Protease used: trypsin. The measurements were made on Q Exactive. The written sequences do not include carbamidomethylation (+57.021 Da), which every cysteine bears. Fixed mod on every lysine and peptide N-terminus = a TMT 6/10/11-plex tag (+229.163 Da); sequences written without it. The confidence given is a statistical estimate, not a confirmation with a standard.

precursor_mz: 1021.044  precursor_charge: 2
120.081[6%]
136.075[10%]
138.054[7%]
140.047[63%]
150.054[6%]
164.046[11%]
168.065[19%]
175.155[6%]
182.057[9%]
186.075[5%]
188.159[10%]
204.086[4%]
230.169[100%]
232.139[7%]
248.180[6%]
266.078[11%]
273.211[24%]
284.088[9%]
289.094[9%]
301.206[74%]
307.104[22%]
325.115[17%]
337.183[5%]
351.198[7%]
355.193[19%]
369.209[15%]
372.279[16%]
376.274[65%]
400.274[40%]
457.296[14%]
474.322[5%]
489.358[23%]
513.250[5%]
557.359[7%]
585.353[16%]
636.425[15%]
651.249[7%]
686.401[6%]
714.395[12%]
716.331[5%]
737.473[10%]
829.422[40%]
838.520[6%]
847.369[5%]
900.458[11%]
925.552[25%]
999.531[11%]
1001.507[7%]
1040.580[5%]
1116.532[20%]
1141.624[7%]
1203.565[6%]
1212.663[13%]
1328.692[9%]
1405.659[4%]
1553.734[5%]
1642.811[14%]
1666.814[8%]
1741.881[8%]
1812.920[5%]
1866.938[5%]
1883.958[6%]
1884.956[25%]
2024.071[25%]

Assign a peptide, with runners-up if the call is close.
AVGQEDATDSTTFLK
Conf.: 0.99

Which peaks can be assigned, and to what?
intact tag at 230.169, b1 at 301.206, y1 at 376.274, b2 at 400.274, b6 at 829.422, y6 at 925.552, a1 at 273.211, y2 at 489.358, b9 at 1116.532, b4 at 585.353, a2 at 372.279, y3 at 636.425, b3 at 457.296, y9 at 1212.663, b5 at 714.395, b7 at 900.458, y4 at 737.473, b8 at 1001.507, y8 at 1141.624, a4 at 557.359, immonium F at 120.081, y5 at 838.520, a5 at 686.401, b10 at 1203.565, y7 at 1040.580, b12 at 1405.659

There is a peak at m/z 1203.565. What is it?
m/z 1203.565 corresponds to b10, i.e. the first 10 residues (AVGQEDATDS), charge 1+.